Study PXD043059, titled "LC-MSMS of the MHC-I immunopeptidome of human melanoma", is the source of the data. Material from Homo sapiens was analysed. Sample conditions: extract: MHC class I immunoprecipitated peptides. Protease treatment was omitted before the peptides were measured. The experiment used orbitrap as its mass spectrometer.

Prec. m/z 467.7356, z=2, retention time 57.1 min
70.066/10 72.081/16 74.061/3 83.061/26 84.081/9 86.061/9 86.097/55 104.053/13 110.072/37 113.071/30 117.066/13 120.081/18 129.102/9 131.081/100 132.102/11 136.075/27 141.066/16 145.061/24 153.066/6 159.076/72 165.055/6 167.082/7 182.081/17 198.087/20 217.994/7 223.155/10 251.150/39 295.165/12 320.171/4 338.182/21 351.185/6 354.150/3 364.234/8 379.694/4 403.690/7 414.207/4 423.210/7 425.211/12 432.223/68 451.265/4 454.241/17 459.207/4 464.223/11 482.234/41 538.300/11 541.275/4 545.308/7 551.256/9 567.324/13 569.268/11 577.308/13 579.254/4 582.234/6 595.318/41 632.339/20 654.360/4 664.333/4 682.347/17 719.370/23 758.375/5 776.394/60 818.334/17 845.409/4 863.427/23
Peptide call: ASGSSIHLY [confident]
Modified residues: none
Chemical formula: C41H63N11O14
Calculated mass: 933.4556 Da
Explained intensity: 63%
Bond coverage: 8 of 8
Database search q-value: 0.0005
Precursor neutral mass: 933.457 Da
Residues the ladder does not order: none
Annotation: imm L/I 86.10, imm H 110.07, internal SG-CO 117.07, a2+ 131.08, imm Y 136.08, b2-H2O+ 141.07, internal SG 145.06, b2+ 159.08, y1+ 182.08, b3-H2O+ 198.09, internal IH-CO 223.16, internal IH 251.15, y2+ 295.17, internal SIH-H2O 320.17, internal SIH 338.18, y6-H2O++ 351.19, internal IHL 364.23, y7-H2O++ 379.69, y8-H2O++ 423.21, internal SSIH 425.21, y3+ 432.22, internal SIHL 451.27, y4+ 545.31, y5+ 632.34, y6+ 719.37, y7-H2O+ 758.38, y7+ 776.39, y8-H2O+ 845.41, y8+ 863.43